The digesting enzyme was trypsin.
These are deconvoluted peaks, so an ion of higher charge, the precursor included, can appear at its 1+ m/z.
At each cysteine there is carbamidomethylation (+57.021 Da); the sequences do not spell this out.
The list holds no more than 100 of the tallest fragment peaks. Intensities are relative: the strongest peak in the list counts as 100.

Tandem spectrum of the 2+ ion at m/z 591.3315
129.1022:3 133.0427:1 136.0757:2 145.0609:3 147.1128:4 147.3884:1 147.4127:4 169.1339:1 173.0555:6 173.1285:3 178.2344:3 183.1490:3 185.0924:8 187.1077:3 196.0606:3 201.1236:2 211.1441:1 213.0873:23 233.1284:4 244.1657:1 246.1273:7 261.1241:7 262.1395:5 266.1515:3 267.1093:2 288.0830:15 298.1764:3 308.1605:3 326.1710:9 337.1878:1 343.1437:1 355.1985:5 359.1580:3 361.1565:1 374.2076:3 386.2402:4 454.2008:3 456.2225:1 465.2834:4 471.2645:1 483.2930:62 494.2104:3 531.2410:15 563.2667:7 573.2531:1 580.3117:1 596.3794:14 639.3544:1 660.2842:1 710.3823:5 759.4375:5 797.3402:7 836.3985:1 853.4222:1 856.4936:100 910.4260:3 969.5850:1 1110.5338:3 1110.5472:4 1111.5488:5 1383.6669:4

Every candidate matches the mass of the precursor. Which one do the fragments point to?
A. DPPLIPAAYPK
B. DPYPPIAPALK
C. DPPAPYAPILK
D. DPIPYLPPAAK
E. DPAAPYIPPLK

Select D (DPIPYLPPAAK). b and y ions matched: 5 for A, 3 for B, 3 for C, 9 for D and 3 for E.

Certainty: 0.99
Annotation:
  129.1022 y(1)-H2O
  136.0757 immonium Y
  147.1128 y(1)
  183.1490 internal-PI-CO
  185.0924 a(2)
  201.1236 y(2)-NH3
  211.1441 internal-PI
  213.0873 b(2)
  233.1284 internal-PY-CO
  261.1241 internal-PY
  266.1515 internal-PPA
  298.1764 a(3)
  308.1605 b(3)-H2O
  326.1710 b(3)
  337.1878 internal-PPAA
  374.2076 internal-IPY
  386.2402 y(4)
  471.2645 internal-PIPY
  483.2930 y(5)
  596.3794 y(6)
  639.3544 internal-PYLPPA
  759.4375 y(7)
  856.4936 y(8)
  969.5850 y(9)